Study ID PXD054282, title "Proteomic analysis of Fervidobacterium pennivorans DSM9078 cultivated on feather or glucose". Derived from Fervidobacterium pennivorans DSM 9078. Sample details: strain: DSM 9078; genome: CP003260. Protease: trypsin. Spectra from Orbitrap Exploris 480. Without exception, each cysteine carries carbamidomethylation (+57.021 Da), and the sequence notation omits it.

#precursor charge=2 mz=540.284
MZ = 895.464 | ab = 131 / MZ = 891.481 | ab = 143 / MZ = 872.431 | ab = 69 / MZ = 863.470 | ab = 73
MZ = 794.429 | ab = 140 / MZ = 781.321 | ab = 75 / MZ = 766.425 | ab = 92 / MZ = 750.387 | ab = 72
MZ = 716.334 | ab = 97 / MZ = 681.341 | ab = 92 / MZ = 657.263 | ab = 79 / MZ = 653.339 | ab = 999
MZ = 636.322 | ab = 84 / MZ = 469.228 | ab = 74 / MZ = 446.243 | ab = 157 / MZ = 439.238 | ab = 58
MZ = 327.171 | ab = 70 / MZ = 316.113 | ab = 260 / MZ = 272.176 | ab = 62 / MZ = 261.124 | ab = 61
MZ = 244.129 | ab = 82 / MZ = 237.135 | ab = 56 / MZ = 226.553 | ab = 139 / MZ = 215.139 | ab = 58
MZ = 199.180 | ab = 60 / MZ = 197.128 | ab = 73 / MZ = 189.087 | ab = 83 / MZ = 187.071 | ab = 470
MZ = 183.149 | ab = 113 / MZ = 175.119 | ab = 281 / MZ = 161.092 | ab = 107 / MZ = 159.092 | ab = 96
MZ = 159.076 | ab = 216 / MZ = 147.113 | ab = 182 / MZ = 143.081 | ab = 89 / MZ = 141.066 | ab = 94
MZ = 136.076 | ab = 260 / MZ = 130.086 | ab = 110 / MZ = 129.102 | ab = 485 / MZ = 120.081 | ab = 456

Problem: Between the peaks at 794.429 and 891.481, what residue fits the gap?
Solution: The interval measures 97.052 and matches proline (P), residue mass 97.053.

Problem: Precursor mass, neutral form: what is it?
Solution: Multiplying (m/z − 1.00728) by 2 gives a neutral mass of 1078.553 Da.

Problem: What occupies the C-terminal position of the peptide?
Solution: Lysine, i.e. K.

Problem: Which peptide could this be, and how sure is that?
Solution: STPLEELYK
How sure: 0.99

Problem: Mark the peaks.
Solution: 129.102 -> y1-H2O, 130.086 -> y1-NH3, 136.076 -> imm(Y), 147.113 -> y1, 161.092 -> a2, 189.087 -> b2, 446.243 -> y7^2, 681.341 -> y5, 794.429 -> y6, 891.481 -> y7
Probable co-eluting peptide: GEEIPYFAR (2+, m/z 541.27): 175.119 -> y1, 187.071 -> b2, 316.113 -> b3, 653.339 -> y5, 766.425 -> y6, 895.464 -> y7